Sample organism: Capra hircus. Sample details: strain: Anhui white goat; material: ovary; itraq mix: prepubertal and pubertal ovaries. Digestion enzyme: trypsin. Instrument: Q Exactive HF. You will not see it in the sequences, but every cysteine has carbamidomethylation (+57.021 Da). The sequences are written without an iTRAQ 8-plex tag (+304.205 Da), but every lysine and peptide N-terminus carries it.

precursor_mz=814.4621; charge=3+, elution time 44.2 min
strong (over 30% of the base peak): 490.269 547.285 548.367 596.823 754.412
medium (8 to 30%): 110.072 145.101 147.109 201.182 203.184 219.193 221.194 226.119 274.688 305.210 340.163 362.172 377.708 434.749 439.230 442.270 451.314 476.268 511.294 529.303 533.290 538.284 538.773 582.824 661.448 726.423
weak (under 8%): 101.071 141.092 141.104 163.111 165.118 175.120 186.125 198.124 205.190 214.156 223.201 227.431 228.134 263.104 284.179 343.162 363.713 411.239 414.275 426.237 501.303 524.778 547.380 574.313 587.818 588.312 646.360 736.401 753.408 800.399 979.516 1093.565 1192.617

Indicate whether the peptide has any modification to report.
None to report.

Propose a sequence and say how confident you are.
HSPQPQNVVFDVQIPK, firm

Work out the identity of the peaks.
immonium Q 101.071; immonium H 110.072; int. PQ-CO 198.124; int. PQ 226.119; int. VQ 228.134; int. FD 263.104; y2 2+ 274.688; cleaved tag 305.210; int. PQN 340.163; int. DVQ 343.162; int. VFD 362.172; b4 2+ 377.708; a1 414.275; b5 2+ 426.237; int. PQNV 439.230; b1 442.270; y1 451.314; b6 2+ 490.269; a2 501.303; b2-H2O 511.294; b2 529.303; b7-H2O 2+ 538.284; b7-NH3 2+ 538.773; b7 2+ 547.285; y2 548.367; b8-H2O 2+ 587.818; b8-NH3 2+ 588.312; b8 2+ 596.823; b9 2+ 646.360; y3 661.448; b4-H2O 736.401; b4 754.412; b6 979.516; b7 1093.565; b8 1192.617

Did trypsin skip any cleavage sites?
There are none.

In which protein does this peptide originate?
Inter-alpha-trypsin inhibitor heavy chain 2 (ITIH2, A0A452FV98), residues 154 to 169 (other genes whose proteins hold it: 2).

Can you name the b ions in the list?
b1, b2, b4, b5, b6, b7, b8 and b9.

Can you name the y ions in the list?
y1, y2 and y3.